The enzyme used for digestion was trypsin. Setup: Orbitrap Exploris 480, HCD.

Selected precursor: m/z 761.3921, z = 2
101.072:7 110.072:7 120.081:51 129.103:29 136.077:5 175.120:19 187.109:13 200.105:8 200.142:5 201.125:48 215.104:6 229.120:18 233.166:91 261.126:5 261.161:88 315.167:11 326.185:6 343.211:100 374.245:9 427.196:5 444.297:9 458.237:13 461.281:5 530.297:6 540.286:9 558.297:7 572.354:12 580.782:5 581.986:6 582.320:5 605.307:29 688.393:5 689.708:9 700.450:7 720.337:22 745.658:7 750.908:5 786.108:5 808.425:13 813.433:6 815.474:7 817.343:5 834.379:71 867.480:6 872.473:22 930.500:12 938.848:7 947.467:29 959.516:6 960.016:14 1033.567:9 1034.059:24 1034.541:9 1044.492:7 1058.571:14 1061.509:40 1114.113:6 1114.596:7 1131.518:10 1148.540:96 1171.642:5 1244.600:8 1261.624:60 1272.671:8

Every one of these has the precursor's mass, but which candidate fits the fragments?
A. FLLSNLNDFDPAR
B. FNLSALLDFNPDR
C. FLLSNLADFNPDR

Candidate A: FLLSNLNDFDPAR. The counts of b and y ions that match are 13 for A, 1 for B and 10 for C.

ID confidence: 0.99
Peak identities: {"120.081": "F immonium", "175.120": "y1", "201.125": "int LS", "233.166": "a2", "261.161": "b2", "315.167": "int LSN", "326.185": "y3-NH3", "343.211": "y3", "374.245": "b3", "458.237": "y4", "461.281": "b4", "558.297": "b5-NH3", "605.307": "y5", "720.337": "y6", "817.343": "y7-NH3", "834.379": "y7", "947.467": "y8", "1061.509": "y9", "1131.518": "y10-NH3", "1148.540": "y10", "1244.600": "y11-NH3", "1261.624": "y11"}
Probably mixed in: DIAQLM[Oxidation]KAEGLIKDVETIQDDKQGVIR, 4+, precursor 761.42. Ions: b2 229.120, y4 444.297, y5 572.354, y6 700.450, y7 815.474, y8 930.500, y9 1058.571, y10 1171.642